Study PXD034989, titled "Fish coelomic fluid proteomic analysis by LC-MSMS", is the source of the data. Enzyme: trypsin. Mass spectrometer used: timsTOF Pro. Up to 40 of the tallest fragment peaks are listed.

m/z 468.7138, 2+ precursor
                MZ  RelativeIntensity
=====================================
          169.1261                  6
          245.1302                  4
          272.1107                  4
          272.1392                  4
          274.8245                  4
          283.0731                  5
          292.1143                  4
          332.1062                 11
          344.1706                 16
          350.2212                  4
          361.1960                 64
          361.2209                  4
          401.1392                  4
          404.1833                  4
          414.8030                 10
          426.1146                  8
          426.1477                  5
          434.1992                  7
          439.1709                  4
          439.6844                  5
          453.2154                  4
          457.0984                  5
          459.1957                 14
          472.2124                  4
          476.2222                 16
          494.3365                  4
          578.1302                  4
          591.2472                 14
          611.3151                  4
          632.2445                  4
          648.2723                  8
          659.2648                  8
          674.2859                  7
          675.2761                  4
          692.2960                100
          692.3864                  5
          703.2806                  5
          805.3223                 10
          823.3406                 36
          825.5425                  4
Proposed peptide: LMTDDWR
Confidence: 99%
Calculated monoisotopic mass: 935.4171 Da
Precursor error: -4.3 ppm
Explained intensity: 67%
Bonds covered: 5 of 6
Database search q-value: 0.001
Order not fixed by the main ion series: W6-R7
Fragment assignments: [(245.1302, "b2"), (332.1062, "int(TDD)"), (344.1706, "y2-NH3"), (361.1960, "y2"), (459.1957, "y3-NH3"), (476.2222, "y3"), (591.2472, "y4"), (674.2859, "y5-H2O"), (692.2960, "y5"), (805.3223, "y6-H2O"), (823.3406, "y6")]